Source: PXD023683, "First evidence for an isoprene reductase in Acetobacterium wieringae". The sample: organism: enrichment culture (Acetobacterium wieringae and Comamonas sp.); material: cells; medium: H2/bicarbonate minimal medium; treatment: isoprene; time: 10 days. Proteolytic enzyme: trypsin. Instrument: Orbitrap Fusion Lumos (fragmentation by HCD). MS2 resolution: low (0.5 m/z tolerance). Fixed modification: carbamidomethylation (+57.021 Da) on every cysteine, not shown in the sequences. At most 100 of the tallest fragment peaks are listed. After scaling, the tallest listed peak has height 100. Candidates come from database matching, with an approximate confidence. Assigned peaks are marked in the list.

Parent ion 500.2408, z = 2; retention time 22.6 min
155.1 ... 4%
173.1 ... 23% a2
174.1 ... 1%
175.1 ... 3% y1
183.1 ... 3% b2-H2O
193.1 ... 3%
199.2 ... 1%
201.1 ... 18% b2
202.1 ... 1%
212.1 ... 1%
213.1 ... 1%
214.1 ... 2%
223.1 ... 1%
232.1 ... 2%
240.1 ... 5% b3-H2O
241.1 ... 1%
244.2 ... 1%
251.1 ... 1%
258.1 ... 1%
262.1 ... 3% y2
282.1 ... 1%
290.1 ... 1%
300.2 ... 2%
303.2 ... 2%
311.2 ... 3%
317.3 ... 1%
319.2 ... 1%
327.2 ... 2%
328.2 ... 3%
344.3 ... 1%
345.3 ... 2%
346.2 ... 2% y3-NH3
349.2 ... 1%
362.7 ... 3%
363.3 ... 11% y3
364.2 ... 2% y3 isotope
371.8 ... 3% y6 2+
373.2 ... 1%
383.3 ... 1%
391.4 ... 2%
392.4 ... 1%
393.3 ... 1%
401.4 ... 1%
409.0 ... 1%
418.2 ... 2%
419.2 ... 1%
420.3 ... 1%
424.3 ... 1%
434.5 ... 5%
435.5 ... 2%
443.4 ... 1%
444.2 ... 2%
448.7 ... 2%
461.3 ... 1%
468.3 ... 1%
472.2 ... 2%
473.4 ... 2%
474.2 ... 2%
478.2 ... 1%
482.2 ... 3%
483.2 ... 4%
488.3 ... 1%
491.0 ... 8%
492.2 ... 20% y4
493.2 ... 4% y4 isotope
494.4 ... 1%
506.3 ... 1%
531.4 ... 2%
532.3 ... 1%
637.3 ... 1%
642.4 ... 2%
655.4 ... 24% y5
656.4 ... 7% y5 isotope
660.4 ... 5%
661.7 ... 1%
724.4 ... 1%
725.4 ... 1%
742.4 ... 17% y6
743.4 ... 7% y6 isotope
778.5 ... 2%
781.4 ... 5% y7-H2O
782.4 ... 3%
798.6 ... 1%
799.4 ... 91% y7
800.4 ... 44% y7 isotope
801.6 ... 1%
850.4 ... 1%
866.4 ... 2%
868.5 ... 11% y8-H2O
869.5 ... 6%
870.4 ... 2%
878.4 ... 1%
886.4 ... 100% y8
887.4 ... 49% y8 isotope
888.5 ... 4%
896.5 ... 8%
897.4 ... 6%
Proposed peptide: LSGSYETSR [99%]
PTMs: none
Precursor mass error: +0.2 ppm
Matched intensity: 75%
Backbone bonds with an ion: 8 of 8